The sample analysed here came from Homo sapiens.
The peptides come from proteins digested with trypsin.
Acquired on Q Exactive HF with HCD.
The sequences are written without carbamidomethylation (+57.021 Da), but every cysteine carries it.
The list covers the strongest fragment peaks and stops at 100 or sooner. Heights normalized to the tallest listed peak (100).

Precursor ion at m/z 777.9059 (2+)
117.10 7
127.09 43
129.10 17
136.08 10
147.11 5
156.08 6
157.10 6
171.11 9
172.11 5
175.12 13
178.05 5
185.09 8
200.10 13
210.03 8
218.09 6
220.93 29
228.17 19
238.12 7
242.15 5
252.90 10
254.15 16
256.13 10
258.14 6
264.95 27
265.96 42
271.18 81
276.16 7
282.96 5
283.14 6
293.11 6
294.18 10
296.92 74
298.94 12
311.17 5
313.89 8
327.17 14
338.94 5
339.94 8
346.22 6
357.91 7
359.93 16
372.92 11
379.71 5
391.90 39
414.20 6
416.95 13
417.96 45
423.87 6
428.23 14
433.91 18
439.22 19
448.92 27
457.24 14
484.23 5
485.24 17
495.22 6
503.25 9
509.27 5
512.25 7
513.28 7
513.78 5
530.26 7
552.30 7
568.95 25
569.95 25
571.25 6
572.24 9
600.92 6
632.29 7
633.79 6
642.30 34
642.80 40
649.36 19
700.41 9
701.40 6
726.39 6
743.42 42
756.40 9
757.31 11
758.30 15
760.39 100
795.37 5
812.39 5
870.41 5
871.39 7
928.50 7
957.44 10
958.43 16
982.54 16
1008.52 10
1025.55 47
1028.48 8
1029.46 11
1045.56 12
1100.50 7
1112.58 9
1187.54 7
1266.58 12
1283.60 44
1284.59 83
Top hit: LGASNSPGQPNSVK[Carbamyl]R
Probability correct: 40%
Measured neutral mass: 1553.797 Da
Annotation: y9 (1025.55), y6 (743.42), y1 (175.12), y9-NH3 (1008.52), b2 (171.11), y10 (1112.58), b6 (530.26), b6-H2O (512.25), y8 (928.50), y6-NH3 (726.39), y2 (346.22), b9 (812.39), b3 (242.15), b9-NH3 (795.37), b4-H2O (311.17)